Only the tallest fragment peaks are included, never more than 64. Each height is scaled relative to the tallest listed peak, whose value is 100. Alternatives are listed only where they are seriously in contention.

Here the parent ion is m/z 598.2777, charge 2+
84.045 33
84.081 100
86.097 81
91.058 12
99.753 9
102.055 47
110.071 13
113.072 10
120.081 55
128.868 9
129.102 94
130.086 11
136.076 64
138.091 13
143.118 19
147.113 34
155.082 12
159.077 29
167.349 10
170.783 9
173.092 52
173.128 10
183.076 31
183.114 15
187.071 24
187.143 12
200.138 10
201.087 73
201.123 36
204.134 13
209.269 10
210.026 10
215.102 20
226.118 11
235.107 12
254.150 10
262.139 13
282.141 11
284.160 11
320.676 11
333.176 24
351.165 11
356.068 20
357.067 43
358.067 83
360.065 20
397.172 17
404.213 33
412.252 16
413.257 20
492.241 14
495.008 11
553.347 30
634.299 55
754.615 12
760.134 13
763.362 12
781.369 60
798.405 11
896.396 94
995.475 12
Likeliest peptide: EAVDFTEAADK
Probability correct: 0.99
Lower-ranked matches: -
Modifications: none
Formula: C51H78N12O21
Calculated monoisotopic mass: 1194.5404 Da
Mass error: +0.3 ppm
Share of listed intensity explained: 52%
Observed mass: 1194.541 Da
Fragment annotation: 84.081 immonium K-NH3 | 129.102 y1-H2O | 896.396 y8 | 201.087 b2 | 781.369 y7 | 634.299 y6 | 120.081 immonium F | 173.092 a2 | 102.055 a1 | 147.113 y1 | 84.045 immonium E-H2O | 404.213 y4 | 183.076 b2-H2O | 333.176 y3 | 397.172 b4-H2O | 262.139 y2 | 995.475 y9 | 763.362 y7-H2O | 282.141 b3-H2O | 130.086 y1-NH3

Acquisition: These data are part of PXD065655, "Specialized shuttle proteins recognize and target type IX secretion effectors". The sample derives from Flavobacterium johnsoniae. The sample: strain: CJ1827 (streptomycin-resistant derivative of ATCC 17061); material: cell lysate; medium: Casitone Yeast Extract (CYE); extract: anti-GFP co-immunoprecipitation after DSSO cross-linking. Proteins were digested with trypsin. Mass spectrometer: Q Exactive Plus. Fragment m/z values are singly charged equivalents where a charge could be assigned, and as recorded otherwise.